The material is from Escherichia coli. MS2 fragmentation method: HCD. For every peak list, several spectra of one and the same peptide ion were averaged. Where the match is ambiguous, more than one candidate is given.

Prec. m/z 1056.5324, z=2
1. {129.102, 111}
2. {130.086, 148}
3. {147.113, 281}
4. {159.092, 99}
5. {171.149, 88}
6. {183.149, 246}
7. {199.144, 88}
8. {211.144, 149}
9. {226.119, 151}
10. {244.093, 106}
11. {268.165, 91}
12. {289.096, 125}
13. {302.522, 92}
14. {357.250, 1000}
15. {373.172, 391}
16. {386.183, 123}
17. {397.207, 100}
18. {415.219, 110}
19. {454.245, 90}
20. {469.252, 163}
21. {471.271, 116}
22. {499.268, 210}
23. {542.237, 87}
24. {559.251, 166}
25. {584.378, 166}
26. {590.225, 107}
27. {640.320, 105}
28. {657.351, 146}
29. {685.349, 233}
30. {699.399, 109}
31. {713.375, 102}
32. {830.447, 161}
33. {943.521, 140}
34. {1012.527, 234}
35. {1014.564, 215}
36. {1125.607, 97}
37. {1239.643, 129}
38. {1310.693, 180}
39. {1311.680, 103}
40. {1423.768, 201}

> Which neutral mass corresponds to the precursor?
Neutral mass = 2 × (m/z − 1.00728) = 2111.050 Da.

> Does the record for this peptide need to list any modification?
No reportable modification.

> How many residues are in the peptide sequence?
It has 19 residues.

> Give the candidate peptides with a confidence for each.
#1 MNTNEVLANIGLELMGHQK [high, 99%]

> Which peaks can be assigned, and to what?
147.11,y1+
1012.53,y9+
1423.77,y13+
1310.69,y12+
469.25,y4+
130.09,y1-NH3+
1239.64,y11+
129.10,y1-H2O+
590.23,b5+
1311.68,y12+ 13C
713.38,y6+
1125.61,y10+

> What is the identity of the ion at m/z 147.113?
mz=147.113; ion=y1+; description=the last residue (K), charge 1+

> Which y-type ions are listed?
y1, y4, y6, y9, y10, y11, y12 and y13.

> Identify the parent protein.
Aspartate ammonia-lyase (aspA, P0AC38), residues 108 to 126.